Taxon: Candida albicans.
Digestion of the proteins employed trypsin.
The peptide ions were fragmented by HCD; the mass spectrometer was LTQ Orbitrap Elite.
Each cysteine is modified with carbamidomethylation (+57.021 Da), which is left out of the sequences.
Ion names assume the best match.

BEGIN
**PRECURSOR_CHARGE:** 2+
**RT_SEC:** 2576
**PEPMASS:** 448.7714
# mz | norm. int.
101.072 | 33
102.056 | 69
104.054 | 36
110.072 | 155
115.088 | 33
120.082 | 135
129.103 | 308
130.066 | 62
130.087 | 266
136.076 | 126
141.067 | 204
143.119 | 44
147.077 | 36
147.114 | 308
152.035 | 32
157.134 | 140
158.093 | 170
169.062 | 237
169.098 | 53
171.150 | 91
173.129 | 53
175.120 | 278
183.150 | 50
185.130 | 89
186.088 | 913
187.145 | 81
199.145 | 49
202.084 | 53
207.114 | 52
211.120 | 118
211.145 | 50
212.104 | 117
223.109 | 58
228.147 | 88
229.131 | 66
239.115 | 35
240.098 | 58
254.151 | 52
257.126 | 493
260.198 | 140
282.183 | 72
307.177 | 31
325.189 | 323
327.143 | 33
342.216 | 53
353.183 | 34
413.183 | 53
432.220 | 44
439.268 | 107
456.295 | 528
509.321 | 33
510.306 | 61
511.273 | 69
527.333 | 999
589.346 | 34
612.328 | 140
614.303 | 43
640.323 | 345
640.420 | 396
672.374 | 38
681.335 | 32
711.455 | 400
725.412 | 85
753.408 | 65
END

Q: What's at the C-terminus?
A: Arginine, symbol R.

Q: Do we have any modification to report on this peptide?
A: Modifications to report: none.

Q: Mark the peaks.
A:
ion	m/z
y1	175.120
y4	456.295
y5	527.333
y6	640.420
y7	711.455
b2	186.088
b3	257.126
y2-H2O	228.147
y3-NH3	342.216
y4-NH3	439.268
y5-NH3	510.306
b2-NH3	169.062
b3-H2O	239.115
b3-NH3	240.098
b4-NH3	353.183
a2	158.093
a3	229.131
internal-AI-CO	157.134
internal-AP	169.098
internal-PL-CO	183.150
internal-AI	185.130
internal-PL	211.145
internal-IAP	282.183

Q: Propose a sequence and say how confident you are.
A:
1. ANAIAPLAR: very high, 99%